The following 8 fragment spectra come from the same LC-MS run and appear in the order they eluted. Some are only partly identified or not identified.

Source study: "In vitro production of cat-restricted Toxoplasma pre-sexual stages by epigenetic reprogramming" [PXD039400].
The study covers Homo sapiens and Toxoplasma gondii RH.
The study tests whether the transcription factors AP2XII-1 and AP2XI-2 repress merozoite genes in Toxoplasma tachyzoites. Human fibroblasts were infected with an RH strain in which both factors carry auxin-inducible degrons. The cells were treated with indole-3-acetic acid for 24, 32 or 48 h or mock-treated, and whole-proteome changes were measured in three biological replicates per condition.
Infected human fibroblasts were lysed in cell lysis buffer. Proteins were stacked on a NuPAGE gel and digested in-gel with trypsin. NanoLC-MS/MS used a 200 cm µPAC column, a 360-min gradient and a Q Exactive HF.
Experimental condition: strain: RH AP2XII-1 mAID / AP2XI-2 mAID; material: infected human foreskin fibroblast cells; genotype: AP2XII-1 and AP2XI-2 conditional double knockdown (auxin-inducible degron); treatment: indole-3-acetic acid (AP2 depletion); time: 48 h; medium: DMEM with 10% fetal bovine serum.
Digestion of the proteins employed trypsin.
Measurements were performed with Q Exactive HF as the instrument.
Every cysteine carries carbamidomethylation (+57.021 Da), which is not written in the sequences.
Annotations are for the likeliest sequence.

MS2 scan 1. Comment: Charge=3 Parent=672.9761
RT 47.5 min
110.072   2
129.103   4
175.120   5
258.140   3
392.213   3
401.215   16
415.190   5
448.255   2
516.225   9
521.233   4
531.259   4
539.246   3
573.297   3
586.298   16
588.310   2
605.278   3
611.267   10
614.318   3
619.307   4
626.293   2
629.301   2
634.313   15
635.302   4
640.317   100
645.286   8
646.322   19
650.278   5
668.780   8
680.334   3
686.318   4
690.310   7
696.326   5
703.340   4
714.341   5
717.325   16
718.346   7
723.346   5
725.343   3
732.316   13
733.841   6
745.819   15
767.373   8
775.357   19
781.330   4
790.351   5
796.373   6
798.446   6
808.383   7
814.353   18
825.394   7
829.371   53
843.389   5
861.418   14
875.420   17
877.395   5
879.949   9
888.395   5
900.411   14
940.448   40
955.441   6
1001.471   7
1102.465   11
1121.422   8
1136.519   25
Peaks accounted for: [(175.120, "y(1)"), (401.215, "y(3)"), (415.190, "y(7)++"), (539.246, "b(5)-H2O"), (645.286, "y(5)"), (732.316, "y(6)"), (814.353, "b(7)"), (829.371, "y(7)"), (900.411, "y(8)"), (1102.465, "y(10)")]
Best hit: EPTQTEQVSDAPSEDPER picked at isotope +2, highly likely, 90%
Calculated monoisotopic mass: 2013.8763 Da; Share of listed intensity explained: 22%; Backbone bonds with an ion: 8 of 17

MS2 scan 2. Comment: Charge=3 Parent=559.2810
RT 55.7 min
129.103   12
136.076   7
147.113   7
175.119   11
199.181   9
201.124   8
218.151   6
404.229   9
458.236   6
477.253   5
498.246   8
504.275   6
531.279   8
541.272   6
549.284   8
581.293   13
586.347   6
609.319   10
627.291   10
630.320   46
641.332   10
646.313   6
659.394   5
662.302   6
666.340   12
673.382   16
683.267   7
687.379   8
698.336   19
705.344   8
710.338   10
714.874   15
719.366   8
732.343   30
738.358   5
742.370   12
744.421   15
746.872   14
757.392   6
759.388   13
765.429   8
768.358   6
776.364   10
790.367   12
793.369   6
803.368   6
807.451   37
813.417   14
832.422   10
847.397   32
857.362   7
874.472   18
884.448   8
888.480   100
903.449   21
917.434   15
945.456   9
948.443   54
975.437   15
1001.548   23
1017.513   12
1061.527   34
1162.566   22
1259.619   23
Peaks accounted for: [(129.103, "y(1)-H2O"), (136.076, "imm. Y"), (147.113, "y(1)"), (201.124, "b(2)"), (218.151, "y(2)"), (581.293, "y(5)"), (630.320, "y(11)++"), (710.338, "y(6)"), (738.358, "y(13)++"), (847.397, "y(7)"), (948.443, "y(8)"), (1061.527, "y(9)"), (1162.566, "y(10)"), (1259.619, "y(11)")]
Best hit: LSTDPTLTHEYEAAK, almost certain, 99%
Calculated monoisotopic mass: 1674.8101 Da; Precursor mass error: +6.6 ppm; Share of listed intensity explained: 30%; Backbone bonds with an ion: 10 of 14

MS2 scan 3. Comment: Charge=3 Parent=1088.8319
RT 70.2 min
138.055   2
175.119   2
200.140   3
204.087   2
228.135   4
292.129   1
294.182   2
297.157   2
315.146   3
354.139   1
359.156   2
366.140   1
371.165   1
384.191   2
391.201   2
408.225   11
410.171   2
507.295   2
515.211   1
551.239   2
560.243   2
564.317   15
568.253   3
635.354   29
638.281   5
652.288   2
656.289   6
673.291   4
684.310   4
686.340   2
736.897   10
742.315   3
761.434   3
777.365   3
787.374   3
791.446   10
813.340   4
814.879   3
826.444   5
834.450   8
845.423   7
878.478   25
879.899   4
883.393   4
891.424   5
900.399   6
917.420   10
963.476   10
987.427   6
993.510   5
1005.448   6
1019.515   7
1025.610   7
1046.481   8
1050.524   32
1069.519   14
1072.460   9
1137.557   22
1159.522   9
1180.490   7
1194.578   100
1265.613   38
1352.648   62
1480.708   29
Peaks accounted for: [(200.140, "a(2)"), (228.135, "b(2)"), (292.129, "internal YQ"), (294.182, "y(2)"), (297.157, "b(3)-H2O"), (359.156, "internal SSPS"), (384.191, "b(4)-H2O"), (391.201, "y(3)-NH3"), (408.225, "y(3)"), (507.295, "y(4)"), (564.317, "y(5)"), (635.354, "y(6)"), (656.289, "b(7)-NH3"), (791.446, "y(8)"), (878.478, "y(9)"), (917.420, "y(21)-NH3++"), (993.510, "y(10)"), (1005.448, "b(11)"), (1050.524, "y(11)"), (1137.557, "y(12)"), (1194.578, "y(13)"), (1265.613, "y(14)"), (1352.648, "y(15)"), (1480.708, "y(17)")]
Best hit: NLSSPSSSSASSSAYQGGQGASAGSGDSGVAGVNFK picked at isotope +1, highly likely, 85%
Calculated monoisotopic mass: 3262.4610 Da; Share of listed intensity explained: 70%; Backbone bonds with an ion: 16 of 35

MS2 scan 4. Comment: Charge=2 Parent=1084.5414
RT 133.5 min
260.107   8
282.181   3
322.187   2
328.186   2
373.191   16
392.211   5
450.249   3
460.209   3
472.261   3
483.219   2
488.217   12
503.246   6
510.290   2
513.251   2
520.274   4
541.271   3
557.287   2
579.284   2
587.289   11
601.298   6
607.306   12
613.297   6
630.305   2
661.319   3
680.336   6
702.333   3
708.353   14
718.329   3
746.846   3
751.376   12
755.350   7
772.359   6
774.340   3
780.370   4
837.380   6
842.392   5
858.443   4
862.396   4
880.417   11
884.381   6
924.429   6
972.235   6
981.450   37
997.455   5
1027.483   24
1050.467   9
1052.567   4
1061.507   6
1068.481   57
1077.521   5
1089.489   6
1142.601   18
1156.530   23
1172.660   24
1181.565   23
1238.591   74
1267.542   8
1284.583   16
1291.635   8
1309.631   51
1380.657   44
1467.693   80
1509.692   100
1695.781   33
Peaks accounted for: [(260.107, "b(2)"), (328.186, "internal LVD"), (373.191, "b(3)"), (392.211, "y(4)"), (472.261, "b(4)"), (488.217, "internal CLVD"), (503.246, "y(5)-NH3"), (520.274, "y(5)"), (587.289, "b(5)"), (607.306, "y(6)"), (708.353, "y(7)"), (858.443, "b(8)"), (924.429, "y(9)"), (981.450, "y(10)"), (1050.467, "y(11)-H2O"), (1068.481, "y(11)"), (1181.565, "y(12)"), (1238.591, "y(13)"), (1309.631, "y(14)"), (1380.657, "y(15)"), (1467.693, "y(16)")]
Best hit: VCLVDISAAGLSGSETSQGTSK picked at isotope +1, almost certain, 99%
Calculated monoisotopic mass: 2166.0474 Da; Share of listed intensity explained: 54%; Backbone bonds with an ion: 16 of 21

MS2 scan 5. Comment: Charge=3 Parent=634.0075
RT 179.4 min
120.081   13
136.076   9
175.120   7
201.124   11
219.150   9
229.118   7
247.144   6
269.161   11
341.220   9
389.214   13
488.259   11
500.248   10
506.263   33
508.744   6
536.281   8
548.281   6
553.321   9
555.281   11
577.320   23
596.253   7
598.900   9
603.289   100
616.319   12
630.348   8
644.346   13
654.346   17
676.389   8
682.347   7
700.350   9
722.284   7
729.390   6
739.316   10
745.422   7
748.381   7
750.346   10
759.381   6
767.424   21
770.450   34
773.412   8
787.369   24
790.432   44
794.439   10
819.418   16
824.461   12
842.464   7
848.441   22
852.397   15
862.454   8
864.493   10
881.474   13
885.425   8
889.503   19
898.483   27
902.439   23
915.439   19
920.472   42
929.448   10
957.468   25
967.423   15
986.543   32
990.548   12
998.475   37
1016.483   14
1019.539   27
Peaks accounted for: [(136.076, "imm. Y"), (269.161, "y(2)"), (488.259, "b(4)"), (508.744, "b(9)++"), (603.289, "b(5)"), (700.350, "b(6)"), (759.381, "b(14)++"), (770.450, "y(7)"), (787.369, "b(7)"), (790.432, "y(15)++"), (915.439, "b(8)"), (998.475, "b(9)-H2O"), (1016.483, "b(9)")]
Best hit: RYPADPSQTISLSTIHI picked at isotope +1, almost certain, 99%
Calculated monoisotopic mass: 1897.9898 Da; Share of listed intensity explained: 32%; Backbone bonds with an ion: 10 of 16

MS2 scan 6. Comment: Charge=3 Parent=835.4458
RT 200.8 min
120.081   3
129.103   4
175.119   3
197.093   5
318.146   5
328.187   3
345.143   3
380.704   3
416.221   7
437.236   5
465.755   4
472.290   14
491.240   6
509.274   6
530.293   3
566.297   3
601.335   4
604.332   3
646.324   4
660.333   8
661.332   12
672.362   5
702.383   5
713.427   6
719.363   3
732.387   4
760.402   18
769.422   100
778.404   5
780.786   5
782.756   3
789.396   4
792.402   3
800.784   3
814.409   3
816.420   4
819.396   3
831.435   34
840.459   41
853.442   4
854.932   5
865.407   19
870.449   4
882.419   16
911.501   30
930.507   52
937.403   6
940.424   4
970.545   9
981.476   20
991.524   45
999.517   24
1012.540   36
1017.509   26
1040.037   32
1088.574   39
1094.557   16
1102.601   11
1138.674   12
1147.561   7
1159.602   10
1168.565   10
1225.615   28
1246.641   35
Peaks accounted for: [(120.081, "imm. F"), (175.119, "y(1)"), (472.290, "y(4)"), (566.297, "internal PPSANV"), (601.335, "y(5)"), (672.362, "y(6)"), (769.422, "y(7)"), (840.459, "y(8)"), (911.501, "y(9)"), (991.524, "y(20)++"), (1012.540, "y(10)"), (1040.037, "y(21)++"), (1088.574, "b(11)"), (1159.602, "b(12)"), (1246.641, "y(12)")]
Best hit: [+43.0058]-TALPPPPSANVAVSFTAAPAEPLSR, more likely than not, 80%

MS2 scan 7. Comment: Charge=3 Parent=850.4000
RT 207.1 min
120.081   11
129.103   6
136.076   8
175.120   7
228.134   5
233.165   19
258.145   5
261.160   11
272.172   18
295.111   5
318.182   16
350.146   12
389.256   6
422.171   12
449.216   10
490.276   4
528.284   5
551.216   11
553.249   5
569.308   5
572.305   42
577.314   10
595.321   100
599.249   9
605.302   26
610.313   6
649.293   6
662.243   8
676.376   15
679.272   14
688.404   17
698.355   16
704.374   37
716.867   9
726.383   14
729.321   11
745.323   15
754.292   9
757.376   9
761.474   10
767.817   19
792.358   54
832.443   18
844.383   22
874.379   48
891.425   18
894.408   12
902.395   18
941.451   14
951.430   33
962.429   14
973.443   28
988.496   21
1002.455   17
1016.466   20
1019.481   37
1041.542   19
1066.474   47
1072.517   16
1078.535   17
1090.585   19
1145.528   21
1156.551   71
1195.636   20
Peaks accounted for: [(120.081, "imm. F"), (129.103, "y(1)-H2O"), (233.165, "a(2)"), (258.145, "internal GVT"), (261.160, "b(2)"), (318.182, "b(3)"), (422.171, "y(3)"), (551.216, "y(4)"), (662.243, "y(5)-NH3"), (679.272, "y(5)"), (792.358, "y(6)"), (844.383, "y(13)++"), (891.425, "y(7)"), (951.430, "y(15)++"), (1002.455, "y(8)-NH3"), (1019.481, "y(8)"), (1066.474, "y(17)++"), (1156.551, "y(9)")]
Best hit: LFGVTEVDDETWHQVLQECDK picked at isotope +1, almost certain, 99%
Calculated monoisotopic mass: 2547.1588 Da; Share of listed intensity explained: 35%; Backbone bonds with an ion: 12 of 20

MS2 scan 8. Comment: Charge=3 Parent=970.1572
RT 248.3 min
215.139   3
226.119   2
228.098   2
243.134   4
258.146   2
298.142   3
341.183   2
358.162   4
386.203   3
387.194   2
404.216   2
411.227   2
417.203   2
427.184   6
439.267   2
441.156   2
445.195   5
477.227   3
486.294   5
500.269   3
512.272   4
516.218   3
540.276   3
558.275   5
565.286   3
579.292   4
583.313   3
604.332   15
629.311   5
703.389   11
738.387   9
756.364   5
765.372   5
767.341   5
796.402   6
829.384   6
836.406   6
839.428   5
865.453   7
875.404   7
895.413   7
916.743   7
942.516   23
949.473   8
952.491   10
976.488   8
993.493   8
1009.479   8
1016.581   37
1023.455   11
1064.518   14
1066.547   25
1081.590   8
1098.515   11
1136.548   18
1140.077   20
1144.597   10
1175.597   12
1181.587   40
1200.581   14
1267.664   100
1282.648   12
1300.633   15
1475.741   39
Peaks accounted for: [(215.139, "a(2)"), (243.134, "b(2)"), (258.146, "y(2)-NH3"), (358.162, "b(3)"), (386.203, "y(3)-H2O"), (387.194, "y(3)-NH3"), (404.216, "y(3)"), (427.184, "b(4)-H2O"), (445.195, "b(4)"), (500.269, "y(4)-NH3"), (540.276, "b(5)-H2O"), (558.275, "b(5)"), (604.332, "y(5)"), (629.311, "b(6)"), (703.389, "y(6)"), (738.387, "y(14)++"), (875.404, "b(8)"), (942.516, "y(9)"), (952.491, "y(18)++"), (1066.547, "y(20)++"), (1140.077, "y(21)++"), (1175.597, "y(22)++"), (1267.664, "y(12)"), (1475.741, "y(14)")]
Best hit: LEDSLAM[+15.9949]VESLLDAHPNNPAAVSLEQK picked at isotope +1, almost certain, 99%
Calculated monoisotopic mass: 2906.4332 Da; Share of listed intensity explained: 50%; Backbone bonds with an ion: 14 of 26